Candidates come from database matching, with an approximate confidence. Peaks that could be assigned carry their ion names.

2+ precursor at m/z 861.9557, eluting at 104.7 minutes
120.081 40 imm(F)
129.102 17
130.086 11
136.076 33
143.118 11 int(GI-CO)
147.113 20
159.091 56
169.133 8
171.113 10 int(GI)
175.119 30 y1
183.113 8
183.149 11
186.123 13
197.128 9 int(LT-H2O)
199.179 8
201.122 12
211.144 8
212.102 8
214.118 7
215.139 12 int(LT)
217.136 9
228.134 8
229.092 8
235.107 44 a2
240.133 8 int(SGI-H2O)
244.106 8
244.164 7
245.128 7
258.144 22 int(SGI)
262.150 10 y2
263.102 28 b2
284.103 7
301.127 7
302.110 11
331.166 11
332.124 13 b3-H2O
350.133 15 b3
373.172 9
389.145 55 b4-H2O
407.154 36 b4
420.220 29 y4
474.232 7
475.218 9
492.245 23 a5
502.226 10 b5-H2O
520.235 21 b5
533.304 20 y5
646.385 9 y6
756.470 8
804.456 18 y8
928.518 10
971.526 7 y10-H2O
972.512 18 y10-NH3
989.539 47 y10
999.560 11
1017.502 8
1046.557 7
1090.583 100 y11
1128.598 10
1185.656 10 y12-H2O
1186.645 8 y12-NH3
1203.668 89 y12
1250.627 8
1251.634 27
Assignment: DFSGILTQGGTILGTSR
Posterior probability: 99%
Mods: none; Precursor error: +1.2 ppm; Intensity explained: 64%; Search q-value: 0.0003; Measured neutral mass: 1721.897 Da

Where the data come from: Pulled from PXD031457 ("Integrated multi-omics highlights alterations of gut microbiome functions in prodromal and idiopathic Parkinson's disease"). Conditions of this sample: organism: human gut metagenome; material: feces. The digest was prepared with trypsin. The measurements were made on Q Exactive HF.